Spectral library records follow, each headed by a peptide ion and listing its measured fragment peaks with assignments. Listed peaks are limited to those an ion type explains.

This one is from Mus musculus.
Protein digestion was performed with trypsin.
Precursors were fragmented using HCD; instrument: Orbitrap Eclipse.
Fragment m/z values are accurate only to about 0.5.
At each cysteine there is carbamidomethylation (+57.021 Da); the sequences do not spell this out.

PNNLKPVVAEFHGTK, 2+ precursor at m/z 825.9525
[195.13,7] [b2-NH3]
[212.09,25] [b2]
[305.22,20] [y3]
[308.19,6] [b3-H2O]
[326.14,100] [b3]
[422.14,18] [b4-NH3]
[424.15,6] [y4-H2O]
[439.24,51] [b4]
[440.26,15] [b4 M+1]
[567.25,24] [b5]
[568.13,9] [b5 M+1]
[589.17,13] [y5]
[664.44,5] [b6]
[718.22,7] [y6]
[777.49,5] [y14²⁺]
[789.33,10] [y7]
[888.37,5] [y8]
[1066.53,15] [y10-H2O]
[1067.52,22] [y10-NH3]
Estimated confidence: secure, 99%

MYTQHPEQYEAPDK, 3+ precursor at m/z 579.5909
[244.16,11] [y2-H2O]
[267.19,65] [a2]
[295.07,10] [b2]
[341.22,5] [y3-H2O]
[359.09,35] [y3]
[360.05,8] [y3 M+1]
[430.25,15] [y4]
[431.13,6] [y4 M+1]
[538.95,24] [y9²⁺]
[559.23,12] [y5]
[598.28,9] [y10-H2O²⁺]
[607.09,9] [y10²⁺]
[671.43,7] [y11²⁺]
[722.22,100] [y6]
[803.83,99] [y13²⁺]
[850.38,5] [y7]
Estimated confidence: secure, 99%